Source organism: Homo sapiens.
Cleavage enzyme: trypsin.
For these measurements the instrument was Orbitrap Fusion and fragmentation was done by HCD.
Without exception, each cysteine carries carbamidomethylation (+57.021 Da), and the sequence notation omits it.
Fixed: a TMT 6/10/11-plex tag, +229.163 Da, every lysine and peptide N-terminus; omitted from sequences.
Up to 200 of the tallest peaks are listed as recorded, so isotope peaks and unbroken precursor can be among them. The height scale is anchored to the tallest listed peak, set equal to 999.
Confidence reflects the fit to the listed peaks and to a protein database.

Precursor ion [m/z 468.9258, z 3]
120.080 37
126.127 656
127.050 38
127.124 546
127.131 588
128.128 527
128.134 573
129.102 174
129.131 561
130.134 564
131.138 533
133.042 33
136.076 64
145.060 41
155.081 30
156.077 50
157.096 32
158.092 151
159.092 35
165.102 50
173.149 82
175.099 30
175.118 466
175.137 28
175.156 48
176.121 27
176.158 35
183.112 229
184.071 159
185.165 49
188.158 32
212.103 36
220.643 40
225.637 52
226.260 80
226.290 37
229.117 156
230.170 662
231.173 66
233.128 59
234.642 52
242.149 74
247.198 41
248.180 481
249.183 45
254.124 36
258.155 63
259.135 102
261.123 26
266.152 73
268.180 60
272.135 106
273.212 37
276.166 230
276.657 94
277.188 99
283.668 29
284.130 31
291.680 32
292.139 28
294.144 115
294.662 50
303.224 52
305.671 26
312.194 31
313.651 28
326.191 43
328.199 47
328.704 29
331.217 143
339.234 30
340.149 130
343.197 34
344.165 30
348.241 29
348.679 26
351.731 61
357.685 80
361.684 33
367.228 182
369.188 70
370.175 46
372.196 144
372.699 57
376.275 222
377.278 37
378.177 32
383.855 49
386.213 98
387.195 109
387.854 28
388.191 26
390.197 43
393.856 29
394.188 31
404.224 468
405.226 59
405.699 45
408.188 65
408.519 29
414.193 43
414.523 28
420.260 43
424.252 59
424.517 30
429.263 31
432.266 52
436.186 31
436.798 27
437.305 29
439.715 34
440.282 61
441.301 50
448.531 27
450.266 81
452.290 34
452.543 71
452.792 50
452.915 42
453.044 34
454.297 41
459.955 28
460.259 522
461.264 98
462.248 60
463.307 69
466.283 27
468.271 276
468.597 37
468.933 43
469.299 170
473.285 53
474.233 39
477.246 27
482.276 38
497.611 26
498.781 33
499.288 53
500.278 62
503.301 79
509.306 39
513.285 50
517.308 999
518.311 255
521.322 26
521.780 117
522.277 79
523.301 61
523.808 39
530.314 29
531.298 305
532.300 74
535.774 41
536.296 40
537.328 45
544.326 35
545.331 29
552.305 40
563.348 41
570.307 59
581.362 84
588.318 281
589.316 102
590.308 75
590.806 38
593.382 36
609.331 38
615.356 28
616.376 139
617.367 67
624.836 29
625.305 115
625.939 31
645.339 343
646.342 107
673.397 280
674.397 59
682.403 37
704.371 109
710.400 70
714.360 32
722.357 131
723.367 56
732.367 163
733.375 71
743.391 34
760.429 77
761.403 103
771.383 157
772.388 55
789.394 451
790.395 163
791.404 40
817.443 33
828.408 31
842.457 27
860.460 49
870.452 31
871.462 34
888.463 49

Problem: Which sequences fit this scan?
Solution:
  TEAGGSGVLQTR (0.99)

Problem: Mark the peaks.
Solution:
175.118 → y1
276.166 → y2
404.224 → y3
517.308 → y4
616.376 → y5
673.397 → y6
760.429 → y7
817.443 → y8
331.217 → b1
460.259 → b2
531.298 → b3
588.318 → b4
645.339 → b5
732.367 → b6
789.394 → b7
888.463 → b8
158.092 → y1-NH3
258.155 → y2-H2O
386.213 → y3-H2O
387.195 → y3-NH3
500.278 → y4-NH3
328.199 → y6-H2O(2+)
513.285 → b3-H2O
570.307 → b4-H2O
714.360 → b6-H2O
771.383 → b7-H2O
870.452 → b8-H2O
303.224 → a1
432.266 → a2
503.301 → a3
704.371 → a6
860.460 → a8
127.050 → GS-H2O internal
129.102 → GV-CO internal
145.060 → GS internal
157.096 → GV internal
242.149 → LQ internal
343.197 → LQT internal
230.170 → cleaved tag
126.127 → reporter ion
127.124 → reporter ion
127.131 → reporter ion
128.128 → reporter ion
128.134 → reporter ion
129.131 → reporter ion
130.134 → reporter ion
131.138 → reporter ion
176.121 → y1 iso1
231.173 → cleaved tag iso1
328.704 → y6-H2O(2+) iso1
405.226 → y3 iso1
461.264 → b2 iso1
518.311 → y4 iso1
532.300 → b3 iso1
589.316 → b4 iso1
646.342 → b5 iso1
674.397 → y6 iso1
733.375 → b6 iso1
772.388 → b7-H2O iso1
790.395 → b7 iso1
791.404 → b7 iso2
871.462 → b8-H2O iso1

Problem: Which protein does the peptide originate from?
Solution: EH domain-binding protein 1-like protein 1 (EHBP1L1, Q8N3D4), residues 656 to 667.

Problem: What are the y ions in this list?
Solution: y1, y2, y3, y4, y5, y6, y7 and y8.

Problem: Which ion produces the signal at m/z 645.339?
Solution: m/z 645.339 corresponds to b5, i.e. the first 5 residues (TEAGG), charge 1+.

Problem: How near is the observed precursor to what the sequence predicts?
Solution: That is an error of -1.1 ppm, since the calculated m/z is 468.9263.